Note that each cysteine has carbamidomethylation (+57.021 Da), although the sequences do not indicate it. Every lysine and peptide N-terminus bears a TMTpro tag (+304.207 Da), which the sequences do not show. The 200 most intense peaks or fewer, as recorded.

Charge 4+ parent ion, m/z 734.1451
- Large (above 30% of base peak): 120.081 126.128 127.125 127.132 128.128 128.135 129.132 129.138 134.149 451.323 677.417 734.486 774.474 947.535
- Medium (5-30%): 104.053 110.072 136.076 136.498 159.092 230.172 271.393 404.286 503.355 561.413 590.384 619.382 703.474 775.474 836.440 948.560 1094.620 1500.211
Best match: VVSLEDFMENLAPSHWPPEK (prob. 0.90)
PTMs: only the fixed ones
Precursor error: +7.6 ppm
Intensity explained: 84%
Cleavages seen: 9 of 19
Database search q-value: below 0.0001
Precursor neutral mass: 2932.551 Da
Fragment annotation:
- 451.323: y1+ +K
- 677.417: y3+ +PE
- 774.474: y4+ +P
- 404.286: b1+ +V
- 503.355: b2+ +V
- 590.384: b3+ +S
- 703.474: b4+ +L
- 947.535: b6+ +ED
- 1094.620: b7+ +F
- 104.053: Imm-M
- 110.072: Imm-H
- 120.081: Imm-F
- 159.092: Imm-W
- 126.128: reporter ion
- 127.125: reporter ion
- 127.132: reporter ion
- 128.128: reporter ion
- 128.135: reporter ion
- 129.132: reporter ion
- 129.138: reporter ion
- 134.149: reporter ion
- 775.474: y4+ isotope

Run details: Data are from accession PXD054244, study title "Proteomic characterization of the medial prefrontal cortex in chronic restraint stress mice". The material is from Mus musculus. Sample details: material: medial prefrontal cortex. The proteins had been digested by trypsin. MS/MS acquired on Orbitrap Fusion Lumos.